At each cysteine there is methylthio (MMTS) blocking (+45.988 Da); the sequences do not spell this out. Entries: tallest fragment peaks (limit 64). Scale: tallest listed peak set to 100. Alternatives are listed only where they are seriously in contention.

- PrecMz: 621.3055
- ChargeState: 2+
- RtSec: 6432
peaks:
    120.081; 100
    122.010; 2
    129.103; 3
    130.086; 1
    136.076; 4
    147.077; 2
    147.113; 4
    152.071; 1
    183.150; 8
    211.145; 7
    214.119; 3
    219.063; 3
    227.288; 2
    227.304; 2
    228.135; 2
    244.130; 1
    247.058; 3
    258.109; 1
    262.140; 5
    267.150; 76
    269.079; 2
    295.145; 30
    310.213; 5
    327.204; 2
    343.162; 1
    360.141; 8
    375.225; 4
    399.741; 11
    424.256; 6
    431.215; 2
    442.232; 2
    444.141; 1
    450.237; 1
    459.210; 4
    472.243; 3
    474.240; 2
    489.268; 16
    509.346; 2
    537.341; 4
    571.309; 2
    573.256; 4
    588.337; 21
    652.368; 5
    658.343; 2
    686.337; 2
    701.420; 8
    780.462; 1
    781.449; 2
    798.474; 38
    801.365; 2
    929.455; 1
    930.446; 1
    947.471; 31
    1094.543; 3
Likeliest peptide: FFCPIVNLDK - firm, 99%
Mods: only the fixed ones
Elemental formula: C58H88N12O14S2
Calculated mass: 1240.5984 Da
Intensity explained: 93%
Neutral mass: 1240.596 Da
Order not fixed by the main ion series: none
Peak labels: 147.113 is y(1); 262.140 is y(2); 375.225 is y(3); 489.268 is y(4); 588.337 is y(5); 701.420 is y(6); 798.474 is y(7); 399.741 is y(7) 2+; 947.471 is y(8); 474.240 is y(8) 2+; 1094.543 is y(9); 295.145 is b(2); 444.141 is b(3); 129.103 is y(1)-H2O; 130.086 is y(1)-NH3; 244.130 is y(2)-H2O; 472.243 is y(4)-NH3; 571.309 is y(5)-NH3; 780.462 is y(7)-H2O; 781.449 is y(7)-NH3; 929.455 is y(8)-H2O; 930.446 is y(8)-NH3; 267.150 is a(2); 183.150 is internal PI-CO; 211.145 is internal PI; 214.119 is internal VN; 219.063 is internal CP-CO; 228.135 is internal NL; 247.058 is internal CP; 310.213 is internal PIV; 327.204 is internal IVN; 343.162 is internal NLD; 360.141 is internal CPI; 424.256 is internal PIVN; 442.232 is internal VNLD; 459.210 is internal CPIV; 537.341 is internal PIVNL; 652.368 is internal PIVNLD; 120.081 is imm F

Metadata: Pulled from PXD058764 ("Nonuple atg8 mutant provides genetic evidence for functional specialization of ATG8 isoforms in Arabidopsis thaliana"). The sample was taken from Arabidopsis thaliana. The study tests whether the nine ATG8 isoforms of Arabidopsis thaliana have specialised functions, using a nonuple atg8 mutant complemented with single isoforms. Proximity labelling proteomics (TurboID fused to ATG8A or ATG8H, with TurboID alone as control) in seedlings under nitrogen starvation or control medium identifies isoform-specific interactors. Sample details: strain: Col-0; material: seedlings, 7-day-old; extract: streptavidin pull-down of biotinylated proteins, on-bead trypsin digest. Protease: trypsin. The instrument was Orbitrap Exploris 480, and the fragmentation method was HCD.